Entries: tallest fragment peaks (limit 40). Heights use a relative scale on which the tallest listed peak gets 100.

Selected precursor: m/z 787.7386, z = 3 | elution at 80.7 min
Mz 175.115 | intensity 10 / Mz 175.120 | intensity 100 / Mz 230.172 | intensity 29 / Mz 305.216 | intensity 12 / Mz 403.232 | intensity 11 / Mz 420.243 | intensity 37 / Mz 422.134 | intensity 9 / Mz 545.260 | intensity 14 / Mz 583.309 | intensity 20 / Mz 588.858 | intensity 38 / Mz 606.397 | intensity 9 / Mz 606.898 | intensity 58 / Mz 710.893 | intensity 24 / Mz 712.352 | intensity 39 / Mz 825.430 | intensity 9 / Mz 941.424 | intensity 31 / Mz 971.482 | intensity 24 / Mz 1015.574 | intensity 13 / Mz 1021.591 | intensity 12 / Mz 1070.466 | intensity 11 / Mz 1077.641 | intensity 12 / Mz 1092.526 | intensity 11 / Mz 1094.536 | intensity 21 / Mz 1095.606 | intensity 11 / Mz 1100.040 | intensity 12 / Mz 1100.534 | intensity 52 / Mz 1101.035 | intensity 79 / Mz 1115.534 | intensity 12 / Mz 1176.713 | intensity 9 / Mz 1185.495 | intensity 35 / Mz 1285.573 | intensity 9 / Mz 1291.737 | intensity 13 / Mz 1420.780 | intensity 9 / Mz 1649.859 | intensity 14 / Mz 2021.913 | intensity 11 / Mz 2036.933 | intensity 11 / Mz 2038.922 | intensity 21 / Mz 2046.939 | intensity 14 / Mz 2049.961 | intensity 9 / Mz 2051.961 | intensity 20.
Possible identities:
1. [TMTpro]-DYENDEDVNK[TMTpro]QLDR (99%)
Mods: a TMTpro tag on the N-terminus and a TMTpro tag on K10; Error: +8.4 ppm; Share of listed intensity explained: 50%; Bond coverage: 9 of 13; Source protein: Trafficking protein particle complex subunit 3 (Trappc3, O55013); Location: 33-46
Peak annotations: 175.12: y1 | 305.22: cleaved tag | 403.23: y3 | 420.24: b1 | 583.31: b2 | 588.86: y7²⁺ | 710.89: y9²⁺ | 712.35: b3 | 825.43: y11²⁺ | 941.42: b5 | 971.48: y13²⁺ | 1070.47: b6 | 1077.64: y6 | 1176.71: y7 | 1185.50: b7 | 1291.74: y8 | 1420.78: y9 | 1649.86: y11

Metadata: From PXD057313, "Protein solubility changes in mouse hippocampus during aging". This one is from Mus musculus. Hippocampal tissue fractions run on short gels, in-gel trypsin digestion, TMT18-plex labelling, pooled, basic pH RP fractionation, nano C18 90 min gradient LC-MS/MS on Orbitrap Exploris 480, data-dependent HCD. Proteins were subjected to digestion with trypsin. The peptide ions were fragmented by HCD; the mass spectrometer was Orbitrap Exploris 480.